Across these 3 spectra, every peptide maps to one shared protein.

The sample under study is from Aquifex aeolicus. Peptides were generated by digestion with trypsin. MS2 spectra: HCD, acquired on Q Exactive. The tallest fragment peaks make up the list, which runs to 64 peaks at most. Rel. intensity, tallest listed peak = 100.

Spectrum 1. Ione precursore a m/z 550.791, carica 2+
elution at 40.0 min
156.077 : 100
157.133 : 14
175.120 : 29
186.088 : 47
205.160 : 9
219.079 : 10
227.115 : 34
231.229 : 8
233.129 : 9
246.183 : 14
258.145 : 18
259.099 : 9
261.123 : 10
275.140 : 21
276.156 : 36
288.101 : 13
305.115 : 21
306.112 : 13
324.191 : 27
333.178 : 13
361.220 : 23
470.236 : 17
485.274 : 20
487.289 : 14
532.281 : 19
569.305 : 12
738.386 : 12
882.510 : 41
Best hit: AM[+15.9949]SLIVHEGK
Confidence: 99%
Peaks accounted for: b2 at 219.079; b3-H2O at 288.101; b3 at 306.112; y3 at 333.178; y4 at 470.236; b5 at 532.281; y5 at 569.305; y8 at 882.510

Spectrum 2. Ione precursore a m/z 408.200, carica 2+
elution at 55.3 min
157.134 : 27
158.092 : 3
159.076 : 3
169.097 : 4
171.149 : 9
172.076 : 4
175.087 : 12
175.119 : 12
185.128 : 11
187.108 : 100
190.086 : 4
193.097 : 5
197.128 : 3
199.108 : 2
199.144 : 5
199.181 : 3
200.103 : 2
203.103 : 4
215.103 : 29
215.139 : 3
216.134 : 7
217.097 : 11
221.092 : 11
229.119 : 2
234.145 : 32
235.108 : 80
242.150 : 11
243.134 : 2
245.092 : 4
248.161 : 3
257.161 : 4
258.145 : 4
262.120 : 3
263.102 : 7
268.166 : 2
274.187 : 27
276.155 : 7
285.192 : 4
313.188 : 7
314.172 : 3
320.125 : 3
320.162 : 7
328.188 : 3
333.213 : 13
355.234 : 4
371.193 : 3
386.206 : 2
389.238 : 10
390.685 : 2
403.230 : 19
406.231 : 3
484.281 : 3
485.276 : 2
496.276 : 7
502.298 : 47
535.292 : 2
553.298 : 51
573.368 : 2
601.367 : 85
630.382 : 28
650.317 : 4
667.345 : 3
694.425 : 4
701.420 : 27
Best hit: DFGYVSK
Confidence: 95%
Peaks accounted for: y2-H2O at 216.134; y2 at 234.145; a2 at 235.108; b2-H2O at 245.092; b2 at 263.102; b3 at 320.125; internal GYV at 320.162; y3 at 333.213; y4 at 496.276; y5-H2O at 535.292; y5 at 553.298
Likely co-fragmented peptide: DVVVEVR, 2+, precursor 408.23. Ions: y1 at 175.119; b2 at 215.103; y2 at 274.187; b3 at 314.172; y3 at 403.230; y4 at 502.298; y5 at 601.367

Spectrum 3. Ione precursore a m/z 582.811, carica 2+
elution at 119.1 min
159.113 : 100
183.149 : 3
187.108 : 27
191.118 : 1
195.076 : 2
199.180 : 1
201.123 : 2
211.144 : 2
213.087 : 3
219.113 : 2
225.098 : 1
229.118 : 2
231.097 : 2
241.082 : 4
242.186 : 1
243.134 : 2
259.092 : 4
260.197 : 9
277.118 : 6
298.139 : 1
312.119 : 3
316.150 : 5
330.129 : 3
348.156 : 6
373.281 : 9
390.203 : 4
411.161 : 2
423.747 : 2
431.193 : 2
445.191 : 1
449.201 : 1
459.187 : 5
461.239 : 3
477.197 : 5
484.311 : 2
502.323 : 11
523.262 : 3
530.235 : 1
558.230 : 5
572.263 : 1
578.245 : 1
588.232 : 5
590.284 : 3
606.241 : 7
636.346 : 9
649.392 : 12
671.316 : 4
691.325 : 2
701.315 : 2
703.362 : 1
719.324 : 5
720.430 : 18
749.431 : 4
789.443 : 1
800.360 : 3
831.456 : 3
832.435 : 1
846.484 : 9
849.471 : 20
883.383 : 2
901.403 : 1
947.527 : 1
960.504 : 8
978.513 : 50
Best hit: SVEEAFEILK
Confidence: 99%
Peaks accounted for: a2 at 159.113; b2 at 187.108; internal AF-CO at 191.118; internal VE-CO at 201.123; internal AF at 219.113; internal VE at 229.118; internal EE-CO at 231.097; internal EE-H2O at 241.082; y2-H2O at 242.186; internal EI at 243.134; internal EE at 259.092; y2 at 260.197; internal FE at 277.118; b3-H2O at 298.139; internal EEA-H2O at 312.119; b3 at 316.150; internal EEA at 330.129; internal EAF at 348.156; y3 at 373.281; internal FEI at 390.203; b4 at 445.191; internal AFEI at 461.239; internal EEAF at 477.197; y4-H2O at 484.311; y4 at 502.323; y5 at 649.392; y6 at 720.430; y7-H2O at 831.456; y7 at 849.471; y8-H2O at 960.504; y8 at 978.513

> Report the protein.
2-amino-3,7-dideoxy-D-threo-hept-6-ulosonate synthase (aroA', O67506).

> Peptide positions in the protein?
DFGYVSK (126-132), AMSLIVHEGK (245-254), SVEEAFEILK (255-264).

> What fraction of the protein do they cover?
Sequence coverage is 10% (27 of 264 residues).